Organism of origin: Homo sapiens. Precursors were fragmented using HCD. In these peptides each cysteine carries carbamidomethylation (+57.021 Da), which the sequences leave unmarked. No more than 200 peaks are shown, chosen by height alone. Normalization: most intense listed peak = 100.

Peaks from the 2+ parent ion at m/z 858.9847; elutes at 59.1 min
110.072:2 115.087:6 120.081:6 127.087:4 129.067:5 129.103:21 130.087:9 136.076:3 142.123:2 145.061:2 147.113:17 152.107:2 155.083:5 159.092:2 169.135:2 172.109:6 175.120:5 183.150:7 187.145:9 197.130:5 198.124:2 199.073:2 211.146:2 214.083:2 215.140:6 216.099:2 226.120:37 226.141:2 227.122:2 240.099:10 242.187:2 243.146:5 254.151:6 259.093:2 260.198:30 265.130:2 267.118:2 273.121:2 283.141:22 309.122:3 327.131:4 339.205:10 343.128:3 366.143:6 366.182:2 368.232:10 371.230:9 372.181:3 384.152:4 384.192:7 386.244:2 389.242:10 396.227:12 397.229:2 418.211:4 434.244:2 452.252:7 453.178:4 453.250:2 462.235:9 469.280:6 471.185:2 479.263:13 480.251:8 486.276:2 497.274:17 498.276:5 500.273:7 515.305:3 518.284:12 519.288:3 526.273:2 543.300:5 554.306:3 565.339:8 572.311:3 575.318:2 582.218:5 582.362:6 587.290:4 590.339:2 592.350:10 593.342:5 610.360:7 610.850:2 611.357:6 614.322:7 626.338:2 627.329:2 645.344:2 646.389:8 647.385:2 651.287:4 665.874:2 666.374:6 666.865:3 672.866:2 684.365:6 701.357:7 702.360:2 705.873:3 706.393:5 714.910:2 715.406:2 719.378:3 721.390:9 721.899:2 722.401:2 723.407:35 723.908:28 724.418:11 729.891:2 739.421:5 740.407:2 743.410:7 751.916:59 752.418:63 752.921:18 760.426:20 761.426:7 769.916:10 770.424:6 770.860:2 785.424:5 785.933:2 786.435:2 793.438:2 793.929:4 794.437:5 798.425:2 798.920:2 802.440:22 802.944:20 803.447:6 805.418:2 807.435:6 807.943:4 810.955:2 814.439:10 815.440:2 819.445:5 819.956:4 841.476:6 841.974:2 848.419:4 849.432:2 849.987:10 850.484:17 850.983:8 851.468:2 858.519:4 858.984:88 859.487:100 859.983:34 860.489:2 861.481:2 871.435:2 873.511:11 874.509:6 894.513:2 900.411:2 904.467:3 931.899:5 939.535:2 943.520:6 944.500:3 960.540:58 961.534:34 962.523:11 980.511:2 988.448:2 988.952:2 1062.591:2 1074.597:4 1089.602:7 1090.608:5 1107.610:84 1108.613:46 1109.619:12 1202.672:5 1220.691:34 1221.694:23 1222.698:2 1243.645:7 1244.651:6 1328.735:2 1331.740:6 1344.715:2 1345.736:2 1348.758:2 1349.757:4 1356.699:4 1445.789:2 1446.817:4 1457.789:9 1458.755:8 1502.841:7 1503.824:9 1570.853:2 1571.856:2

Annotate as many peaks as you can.
immonium F	120.081
internal GP-CO	127.087
y1-H2O	129.103
y1-NH3	130.087
y1	147.113
internal GP	155.083
a2	187.145
b2-H2O	197.130
internal PQ-CO	198.124
b2	215.140
internal PQ	226.120
internal PQ 13C	227.122
y2-H2O	242.187
internal NK	243.146
b3-H2O	254.151
internal EE	259.093
y2	260.198
internal GPQ	283.141
internal PQL	339.205
y3-H2O	371.230
internal EEL	372.181
internal TGPQ	384.192
y3	389.242
internal GPQL	396.227
internal GPQL 13C	397.229
internal FSLN	462.235
a5	469.280
b5-H2O	479.263
b5-NH3	480.251
internal PQLF	486.276
b5	497.274
b5 13C	498.276
y4-H2O	500.273
y4	518.284
y4 13C	519.288
y9^2	554.306
a6	582.362
b6-H2O	592.350
b6	610.360
y10^2	610.850
y11-H2O^2	665.874
y11-NH3^2	666.374
y12^2	723.407
y12^2 13C	723.908
b7-H2O	739.421
b7-NH3	740.407
y13-NH3^2	743.410
y13^2	751.916
y13^2 13C	752.418
y13^2 13C2	752.921
y6	760.426
y6 13C	761.426
y14-H2O^2	793.438
y14-NH3^2	793.929
y14-NH3^2 13C	794.437
y14^2	802.440
y14^2 13C	802.944
y14^2 13C2	803.447
parent-H2O^2	849.987
parent-H2O^2 13C	850.484
parent-H2O^2 13C2	850.983
parent^2	858.984
parent^2 13C	859.487
parent^2 13C2	859.983
parent^2 13C3	860.489
y7	873.511
y7 13C	874.509
b9-H2O	939.535
y8-NH3	943.520
y8	960.540
y9-H2O	1089.602
y9-H2O 13C	1090.608
y9	1107.610
y9 13C	1108.613
y9 13C2	1109.619
y10	1220.691
y10 13C	1221.694
y10 13C2	1222.698
b12	1328.735
y11-NH3	1331.740
y11	1348.758
y13	1502.841
b14	1570.853
b14 13C	1571.856

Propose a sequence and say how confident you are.
LTGPQLFSLNKEELK [confident]

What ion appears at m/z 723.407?
m/z 723.407 is labelled y12^2, which refers to the last 12 residues (PQLFSLNKEELK), charge 2+.

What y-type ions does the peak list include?
y1, y2, y3, y4, y6, y7, y8, y9, y10, y11, y12, y13 and y14.

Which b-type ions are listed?
b2, b5, b6, b12 and b14.

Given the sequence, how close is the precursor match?
Using the theoretical m/z of 858.9802, one obtains an error of +5.3 ppm.